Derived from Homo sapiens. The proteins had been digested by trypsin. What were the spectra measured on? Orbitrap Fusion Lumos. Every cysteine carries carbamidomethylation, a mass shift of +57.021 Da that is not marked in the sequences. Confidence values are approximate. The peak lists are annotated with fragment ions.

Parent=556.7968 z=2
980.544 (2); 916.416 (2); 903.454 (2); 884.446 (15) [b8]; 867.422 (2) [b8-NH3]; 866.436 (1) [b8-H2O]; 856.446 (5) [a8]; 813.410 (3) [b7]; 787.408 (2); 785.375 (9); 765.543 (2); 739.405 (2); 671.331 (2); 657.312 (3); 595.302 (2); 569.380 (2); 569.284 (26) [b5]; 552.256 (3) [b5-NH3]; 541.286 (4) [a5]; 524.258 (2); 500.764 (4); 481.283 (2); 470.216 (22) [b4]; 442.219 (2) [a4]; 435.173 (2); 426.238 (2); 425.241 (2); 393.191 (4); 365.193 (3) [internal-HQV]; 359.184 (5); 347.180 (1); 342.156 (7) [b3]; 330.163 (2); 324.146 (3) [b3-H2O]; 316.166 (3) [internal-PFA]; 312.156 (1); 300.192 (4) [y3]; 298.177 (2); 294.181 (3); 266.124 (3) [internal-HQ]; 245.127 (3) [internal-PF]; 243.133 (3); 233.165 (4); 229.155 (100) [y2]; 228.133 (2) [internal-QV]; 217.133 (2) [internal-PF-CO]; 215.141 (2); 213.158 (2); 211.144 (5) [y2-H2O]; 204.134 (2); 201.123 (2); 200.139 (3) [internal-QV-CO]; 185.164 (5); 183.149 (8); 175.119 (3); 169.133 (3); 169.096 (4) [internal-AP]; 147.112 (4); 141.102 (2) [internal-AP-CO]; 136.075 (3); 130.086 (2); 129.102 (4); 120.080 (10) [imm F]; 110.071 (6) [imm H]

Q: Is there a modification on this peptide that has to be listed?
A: None.

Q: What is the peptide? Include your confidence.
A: GFHQVPFAPI
Assignment confidence: 0.99
Competing matches: none in contention

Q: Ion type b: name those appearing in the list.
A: b3, b4, b5, b7 and b8.

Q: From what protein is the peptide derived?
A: Glutamine--tRNA ligase (QARS1, P47897), residues 602 to 611.

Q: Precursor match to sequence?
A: The computed m/z is 556.7980; the error is therefore -2.2 ppm.